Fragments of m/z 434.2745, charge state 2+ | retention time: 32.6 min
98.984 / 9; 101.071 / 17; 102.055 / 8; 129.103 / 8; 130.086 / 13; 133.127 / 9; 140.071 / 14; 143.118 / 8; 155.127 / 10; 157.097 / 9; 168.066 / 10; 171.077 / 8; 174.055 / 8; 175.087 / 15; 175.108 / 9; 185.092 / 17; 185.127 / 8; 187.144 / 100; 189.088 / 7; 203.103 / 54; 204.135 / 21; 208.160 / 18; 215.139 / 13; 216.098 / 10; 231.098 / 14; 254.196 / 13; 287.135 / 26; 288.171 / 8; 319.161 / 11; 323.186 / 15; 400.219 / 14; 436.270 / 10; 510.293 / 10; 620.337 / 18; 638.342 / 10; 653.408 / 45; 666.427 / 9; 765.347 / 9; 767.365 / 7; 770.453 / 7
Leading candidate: TLSQAIVK(+8), 30%
Precursor neutral mass: 866.534 Da
Assignments: 101.071 (imm Q), 155.127 (y1), 187.144 (a2), 215.139 (b2), 254.196 (y2), 287.135 (internal SQA), 400.219 (internal LSQA), 653.408 (y6)

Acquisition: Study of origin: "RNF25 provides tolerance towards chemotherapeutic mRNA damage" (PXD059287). The sample analysed here came from Homo sapiens. The sample: strain: HAP1; material: cells; dose: 5 µM; time: 4 hours; extract: diGly (ubiquitin remnant) peptide enrichment. Enzyme used for proteolysis: trypsin. MS2 spectra: HCD, acquired on Q Exactive Plus.